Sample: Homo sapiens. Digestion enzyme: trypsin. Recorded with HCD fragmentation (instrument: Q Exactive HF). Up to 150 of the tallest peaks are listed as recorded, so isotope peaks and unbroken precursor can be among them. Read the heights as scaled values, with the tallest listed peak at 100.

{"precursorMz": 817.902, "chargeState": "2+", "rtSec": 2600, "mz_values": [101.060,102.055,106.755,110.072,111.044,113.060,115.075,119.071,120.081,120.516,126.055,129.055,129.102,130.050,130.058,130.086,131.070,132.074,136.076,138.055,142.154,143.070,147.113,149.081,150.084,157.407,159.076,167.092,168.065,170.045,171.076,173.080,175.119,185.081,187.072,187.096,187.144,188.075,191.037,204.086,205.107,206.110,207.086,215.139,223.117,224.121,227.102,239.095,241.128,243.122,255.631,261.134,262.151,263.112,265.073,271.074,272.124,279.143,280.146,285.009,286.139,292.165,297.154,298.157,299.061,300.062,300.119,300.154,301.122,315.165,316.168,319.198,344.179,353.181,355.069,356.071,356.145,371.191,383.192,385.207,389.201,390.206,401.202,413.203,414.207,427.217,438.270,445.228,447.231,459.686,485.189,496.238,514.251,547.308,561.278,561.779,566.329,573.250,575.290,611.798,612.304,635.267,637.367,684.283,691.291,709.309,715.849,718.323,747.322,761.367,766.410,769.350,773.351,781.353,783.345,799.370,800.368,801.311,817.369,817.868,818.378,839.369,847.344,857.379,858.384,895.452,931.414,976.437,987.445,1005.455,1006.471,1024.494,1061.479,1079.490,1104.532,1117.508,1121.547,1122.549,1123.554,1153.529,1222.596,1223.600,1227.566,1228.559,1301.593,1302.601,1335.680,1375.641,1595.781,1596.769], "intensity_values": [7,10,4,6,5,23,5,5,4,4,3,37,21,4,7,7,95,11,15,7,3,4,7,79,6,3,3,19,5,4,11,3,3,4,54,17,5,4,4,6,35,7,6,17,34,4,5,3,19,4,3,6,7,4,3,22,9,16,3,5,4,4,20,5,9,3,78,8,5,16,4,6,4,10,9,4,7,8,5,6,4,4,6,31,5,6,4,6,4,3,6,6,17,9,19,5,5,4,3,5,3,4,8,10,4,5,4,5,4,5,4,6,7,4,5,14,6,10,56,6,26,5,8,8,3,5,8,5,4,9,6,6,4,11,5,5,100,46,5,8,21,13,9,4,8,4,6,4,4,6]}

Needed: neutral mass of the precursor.
1633.789 Da = 2 × (m/z − 1.00728).

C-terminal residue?
K (lysine).

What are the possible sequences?
(ac)-AGELTPEEEAQYKK
Confidence: confident
Lower-ranked matches: none in contention

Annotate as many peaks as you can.
imm(E) 102.055, y1-H2O 129.102, y1-NH3 130.086, imm(Y) 136.076, y1 147.113, b2 171.076, a3 272.124, b3 300.119, internal GEL 300.154, b3 isotope 301.122, internal ELT 344.179, internal PEE 356.145, a4 385.207, internal GELT 401.202, b4 413.203, b4 isotope 414.207, y3 438.270, internal PEEE 485.189, b5-H2O 496.238, b5 514.251, y9^2+ 561.278, y9^2+ isotope 561.779, y4 566.329, y10^2+ 611.798, y10^2+ isotope 612.304, y5 637.367, internal PEEEAQ 684.283, y13^2+ 761.367, y6 766.410, y7 895.452, y8 1024.494, y9 1121.547, y9 isotope 1122.549, y9 2nd isotope 1123.554, y10 1222.596, y10 isotope 1223.600, y11 1335.680

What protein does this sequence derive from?
Calmodulin-like protein 5 (CALML5, Q9NZT1), residues 2 to 15.

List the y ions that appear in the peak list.
y1, y3, y4, y5, y6, y7, y8, y9, y10, y11 and y13.

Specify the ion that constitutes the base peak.
Peak at m/z 1121.547, assigned y9: the last 9 residues (PEEEAQYKK), charge 1+.

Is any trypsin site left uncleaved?
1 missed: after K13.